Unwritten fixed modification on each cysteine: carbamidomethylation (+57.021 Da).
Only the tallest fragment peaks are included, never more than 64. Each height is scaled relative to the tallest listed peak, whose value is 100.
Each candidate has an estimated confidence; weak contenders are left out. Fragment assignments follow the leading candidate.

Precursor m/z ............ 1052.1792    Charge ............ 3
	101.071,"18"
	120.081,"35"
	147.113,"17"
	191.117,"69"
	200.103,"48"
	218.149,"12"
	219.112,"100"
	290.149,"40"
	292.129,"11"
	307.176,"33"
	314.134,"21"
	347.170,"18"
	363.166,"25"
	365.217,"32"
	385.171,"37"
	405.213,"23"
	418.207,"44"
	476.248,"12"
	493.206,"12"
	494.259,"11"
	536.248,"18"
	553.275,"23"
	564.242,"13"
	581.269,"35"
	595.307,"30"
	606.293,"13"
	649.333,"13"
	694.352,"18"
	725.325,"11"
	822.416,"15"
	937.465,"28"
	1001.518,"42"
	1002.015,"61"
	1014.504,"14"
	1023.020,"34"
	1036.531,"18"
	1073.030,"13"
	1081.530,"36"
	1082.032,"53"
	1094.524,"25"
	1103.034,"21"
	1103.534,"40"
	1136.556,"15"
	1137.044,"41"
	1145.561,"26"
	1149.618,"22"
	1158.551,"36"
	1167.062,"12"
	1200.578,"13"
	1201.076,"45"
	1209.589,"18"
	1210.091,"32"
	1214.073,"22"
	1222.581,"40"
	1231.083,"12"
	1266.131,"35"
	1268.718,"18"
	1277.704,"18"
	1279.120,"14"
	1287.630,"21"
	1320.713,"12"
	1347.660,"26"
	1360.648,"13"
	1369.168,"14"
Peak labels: Imm-Q 101.07, Imm-F 120.08, y1 147.11, a2 191.12, int. AQ 200.10, y2 218.15, b2 219.11, b3 290.15, int. QY 292.13, int. FAQ 347.17, int. AQY 363.17, y3 365.22, int. QYL 405.21, b4 418.21, y4-H2O 476.25, y4 494.26, a5 553.28, b5-NH3 564.24, b5 581.27, y5 595.31, b6 694.35, int. PFEDHV 725.33, b7 822.42, y8 937.47, y17-NH3++ 1014.50, y17++ 1023.02, y9 1036.53, y18-NH3++ 1094.52, y18++ 1103.03, y18++ isotope 1103.53, y10 1149.62, y19-NH3++ 1158.55, y19++ 1167.06, b20++ 1231.08, y21-NH3++ 1279.12, y21++ 1287.63, y11 1320.71, y22-NH3++ 1360.65, y22++ 1369.17
Assignment: AFAQYLQQCPFEDHVK[+43.0058]LVNEVTEFAK
Match confidence: confident, 99%
Formula: C143H212N36O43S | Intensity explained: 59% | Source protein: Albumin (ALB, P02768) | Protein's organism: Homo sapiens | Order not shown by the fragments: A1-F2, P10-V15, N19-E20

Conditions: Organism: Homo sapiens. Sample details: clinical group: histologically normal; time: adult; material: lung; extract: SDS-PAGE gel protein fractionation; method: gel fractionation, LTQ Orbitrap Velos; fraction: 21. Ions fragmented via HCD.